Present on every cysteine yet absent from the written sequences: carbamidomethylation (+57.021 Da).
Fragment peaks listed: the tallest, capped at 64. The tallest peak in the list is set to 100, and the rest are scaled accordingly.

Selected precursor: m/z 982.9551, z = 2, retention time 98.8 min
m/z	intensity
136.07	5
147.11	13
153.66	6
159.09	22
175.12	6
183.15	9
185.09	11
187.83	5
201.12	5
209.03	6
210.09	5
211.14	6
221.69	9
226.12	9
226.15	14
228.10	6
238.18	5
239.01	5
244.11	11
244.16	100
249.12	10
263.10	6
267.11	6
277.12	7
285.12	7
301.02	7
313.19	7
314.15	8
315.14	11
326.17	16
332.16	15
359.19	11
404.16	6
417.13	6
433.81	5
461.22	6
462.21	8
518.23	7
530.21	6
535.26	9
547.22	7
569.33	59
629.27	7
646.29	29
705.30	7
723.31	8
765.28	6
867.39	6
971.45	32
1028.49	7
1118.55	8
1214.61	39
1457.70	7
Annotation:
147.11	y1
159.09	W immonium
183.15	int. PI-CO
185.09	int. PS
211.14	int. PI
226.12	int. QP
226.15	y2-H2O
244.11	int. GW
244.16	y2
263.10	b2
314.15	int. PSF-H2O
315.14	int. WQ
326.17	int. PID
332.16	int. PSF
359.19	y3
462.21	int. FWQ
518.23	int. WPSF
547.22	b6-H2O
569.33	y5
646.29	int. PSFWQ
1214.61	y10
1457.70	y12
Match: FDSGTGWPSFWQPIDPK (highly likely)
Mods: none | Molecular formula: C94H125N21O26 | Monoisotopic mass: 1963.9105 Da | Precursor error: -7.5 ppm | Intensity explained: 65% | From protein: peptide-methionine (R)-S-oxide reductase (msrB, A0A0K2GDQ0) | Position in protein: 70-86 | Species: Nitrospira moscoviensis | Neutral mass: 1963.896 Da | Order not shown by the fragments: F1-D2, S3-T5, G6-W7, P8-Q12, P13-I14

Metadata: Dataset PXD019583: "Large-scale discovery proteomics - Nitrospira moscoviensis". Origin (species): Nitrospira moscoviensis. The sample: run type: fraction series; strain: M-1; genome: NZ_CP011801.1; material: cells; medium: NOB mineral salts medium with nitrite; setting: membrane bioreactor, steady state; extract: soluble protein fraction, high pH reversed-phase fractionated; fraction: high pH fraction 8. Proteolytic enzyme: trypsin. Mass spectrometer: Q Exactive.